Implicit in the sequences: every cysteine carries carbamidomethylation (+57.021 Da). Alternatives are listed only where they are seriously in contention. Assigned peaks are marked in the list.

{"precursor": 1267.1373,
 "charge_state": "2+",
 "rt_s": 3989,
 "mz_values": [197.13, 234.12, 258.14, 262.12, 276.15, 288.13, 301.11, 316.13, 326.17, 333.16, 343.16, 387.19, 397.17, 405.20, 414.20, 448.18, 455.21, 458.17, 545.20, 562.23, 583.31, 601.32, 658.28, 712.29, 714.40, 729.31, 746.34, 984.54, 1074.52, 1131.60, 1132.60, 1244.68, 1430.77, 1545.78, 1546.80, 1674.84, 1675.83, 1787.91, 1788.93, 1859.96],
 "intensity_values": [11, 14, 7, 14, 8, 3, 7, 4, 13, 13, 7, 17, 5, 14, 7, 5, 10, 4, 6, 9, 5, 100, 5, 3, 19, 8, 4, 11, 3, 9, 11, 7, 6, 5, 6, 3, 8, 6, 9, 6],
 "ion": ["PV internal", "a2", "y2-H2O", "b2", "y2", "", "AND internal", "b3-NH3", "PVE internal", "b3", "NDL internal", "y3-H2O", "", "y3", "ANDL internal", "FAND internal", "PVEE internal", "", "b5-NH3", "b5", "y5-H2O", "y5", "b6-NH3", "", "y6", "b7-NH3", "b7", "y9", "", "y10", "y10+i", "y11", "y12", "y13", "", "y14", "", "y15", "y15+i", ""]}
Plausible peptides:
1) NFANDLALEDWLFGNVLPVEEK - almost certain, 99%
Modified residues: none | Formula: C117H173N27O36 | Bond coverage: 14 of 21 | Organism: Acetivibrio thermocellus | Neutral mass: 2532.260 Da

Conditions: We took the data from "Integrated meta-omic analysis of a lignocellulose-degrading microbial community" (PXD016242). Experimental condition: organism: SEM1b microbial consortium (Ruminiclostridium thermocellum, Coprothermobacter proteolyticus, Methanothermobacter thermautotrophicus and others); material: cells from culture; medium: spruce cellulose medium; time: 18 h. enzyme=trypsin. Tandem mass spectra were obtained on Q Exactive by means of HCD fragmentation.